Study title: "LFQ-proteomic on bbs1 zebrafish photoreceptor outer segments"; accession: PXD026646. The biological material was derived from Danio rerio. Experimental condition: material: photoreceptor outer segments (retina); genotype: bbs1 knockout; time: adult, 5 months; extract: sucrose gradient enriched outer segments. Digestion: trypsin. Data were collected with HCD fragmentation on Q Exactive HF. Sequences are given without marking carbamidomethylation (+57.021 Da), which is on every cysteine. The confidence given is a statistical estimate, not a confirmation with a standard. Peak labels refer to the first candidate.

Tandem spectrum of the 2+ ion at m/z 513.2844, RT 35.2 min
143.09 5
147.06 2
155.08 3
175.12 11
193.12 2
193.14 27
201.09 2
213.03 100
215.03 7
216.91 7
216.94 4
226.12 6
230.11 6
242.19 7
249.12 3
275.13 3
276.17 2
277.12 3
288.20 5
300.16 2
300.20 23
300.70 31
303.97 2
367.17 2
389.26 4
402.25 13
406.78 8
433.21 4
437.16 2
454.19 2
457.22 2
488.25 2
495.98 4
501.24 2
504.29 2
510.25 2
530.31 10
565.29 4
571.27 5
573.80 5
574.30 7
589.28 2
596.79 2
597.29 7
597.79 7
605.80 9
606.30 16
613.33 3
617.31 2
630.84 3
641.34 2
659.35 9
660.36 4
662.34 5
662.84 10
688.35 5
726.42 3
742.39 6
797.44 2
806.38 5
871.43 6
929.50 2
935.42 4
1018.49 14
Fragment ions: 201.09 b2, 300.16 b3, 504.29 prec-18^2, 613.33 y5, 726.42 y6, 742.39 b7
Top candidate: EAVLESLHK
Confidence: 60%